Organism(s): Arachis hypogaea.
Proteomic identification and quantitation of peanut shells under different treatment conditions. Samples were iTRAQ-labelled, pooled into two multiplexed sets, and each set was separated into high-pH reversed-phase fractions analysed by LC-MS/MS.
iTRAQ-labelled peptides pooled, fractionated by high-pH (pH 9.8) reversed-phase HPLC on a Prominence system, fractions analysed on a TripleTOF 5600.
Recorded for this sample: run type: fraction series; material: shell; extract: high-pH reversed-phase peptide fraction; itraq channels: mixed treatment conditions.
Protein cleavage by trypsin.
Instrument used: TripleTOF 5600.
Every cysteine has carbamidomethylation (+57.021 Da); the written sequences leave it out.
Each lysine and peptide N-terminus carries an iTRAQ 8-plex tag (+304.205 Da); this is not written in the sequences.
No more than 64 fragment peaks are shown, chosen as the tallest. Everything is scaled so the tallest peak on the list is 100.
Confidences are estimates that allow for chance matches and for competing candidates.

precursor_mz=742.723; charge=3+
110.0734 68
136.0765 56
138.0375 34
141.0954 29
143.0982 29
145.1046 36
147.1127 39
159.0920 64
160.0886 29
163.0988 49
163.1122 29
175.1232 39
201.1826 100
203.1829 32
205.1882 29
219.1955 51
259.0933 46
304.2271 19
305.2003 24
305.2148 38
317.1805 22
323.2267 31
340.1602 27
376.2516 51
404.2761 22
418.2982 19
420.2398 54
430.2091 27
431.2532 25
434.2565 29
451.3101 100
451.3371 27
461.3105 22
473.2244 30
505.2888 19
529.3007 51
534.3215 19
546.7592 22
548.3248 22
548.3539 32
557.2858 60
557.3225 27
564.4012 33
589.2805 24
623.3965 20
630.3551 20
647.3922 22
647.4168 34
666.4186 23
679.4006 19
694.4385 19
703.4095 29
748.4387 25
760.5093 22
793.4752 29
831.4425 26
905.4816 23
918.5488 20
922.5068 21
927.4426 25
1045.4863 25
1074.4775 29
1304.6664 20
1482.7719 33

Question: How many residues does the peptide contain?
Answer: A total of 13 residues.

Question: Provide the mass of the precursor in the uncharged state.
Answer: Neutral mass = 3 × (m/z − 1.00728) = 2225.147 Da.

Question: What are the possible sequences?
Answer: DHWN[Deamidated]SFIVENDLK, 95%

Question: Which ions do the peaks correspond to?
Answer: 110.0734 -> imm H, 159.0920 -> imm W, 305.2148 -> cleaved tag, 420.2398 -> b1, 451.3101 -> y1, 473.2244 -> b5++, 529.3007 -> a2, 546.7592 -> b6++, 564.4012 -> y2, 793.4752 -> y4, 905.4816 -> y5-NH3, 922.5068 -> y5, 927.4426 -> b5-H2O, 1074.4775 -> b6-H2O, 1304.6664 -> b8

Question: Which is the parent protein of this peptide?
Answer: Uncharacterized protein (Ahy_A07g036323, A0A445CFV6), residues 220 to 232 (not unique: other genes encoding it, 1).

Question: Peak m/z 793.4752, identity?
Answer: The ion y4 gives the peak at m/z 793.4752; it corresponds to the last 4 residues (NDLK), charge 1+.

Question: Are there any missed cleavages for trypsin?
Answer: No.

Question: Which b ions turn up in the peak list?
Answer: b1, b5, b6 and b8.